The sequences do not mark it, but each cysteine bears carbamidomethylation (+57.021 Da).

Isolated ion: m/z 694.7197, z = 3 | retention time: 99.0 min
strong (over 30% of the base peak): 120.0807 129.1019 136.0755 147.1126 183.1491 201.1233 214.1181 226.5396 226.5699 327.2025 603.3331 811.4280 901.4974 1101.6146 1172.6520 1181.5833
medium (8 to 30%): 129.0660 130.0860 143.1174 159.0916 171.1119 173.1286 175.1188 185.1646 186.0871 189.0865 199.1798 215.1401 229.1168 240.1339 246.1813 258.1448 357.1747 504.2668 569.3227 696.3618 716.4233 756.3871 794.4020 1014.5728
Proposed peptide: VNLLENQVASLGQIVEEVK
Reliability: high
Mods: none
Chemical formula: C91H156N24O31
Calculated mass: 2081.1368 Da
Precursor error: +0.2 ppm
Bond coverage: 13 of 18
Order taken from the database: V1-N2, L4-E5, N6-Q7, G12-Q13
Matched peaks:
901.50	y_8
129.10	y_1-H2O
214.12	b_2
811.43	b_7
1172.65	y_11
1101.61	y_10
603.33	y_5
201.12	int SL
147.11	y_1
327.20	b_3
504.27	y_4
229.12	int VE
716.42	y_6
173.13	int SL-CO
794.40	b_7-NH3
143.12	int VA-CO
171.11	int VA
186.09	int GQ
258.14	int VAS
240.13	int VAS-H2O
569.32	b_5
130.09	y_1-NH3
246.18	y_2
1014.57	y_9
357.17	int LEN

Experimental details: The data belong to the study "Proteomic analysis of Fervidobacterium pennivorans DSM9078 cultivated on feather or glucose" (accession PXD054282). The analysed material came from Fervidobacterium pennivorans DSM 9078. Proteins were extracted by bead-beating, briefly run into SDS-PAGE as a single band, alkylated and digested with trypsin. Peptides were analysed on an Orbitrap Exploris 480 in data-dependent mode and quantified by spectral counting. The proteins underwent trypsin digestion. Acquisition instrument: Orbitrap Exploris 480.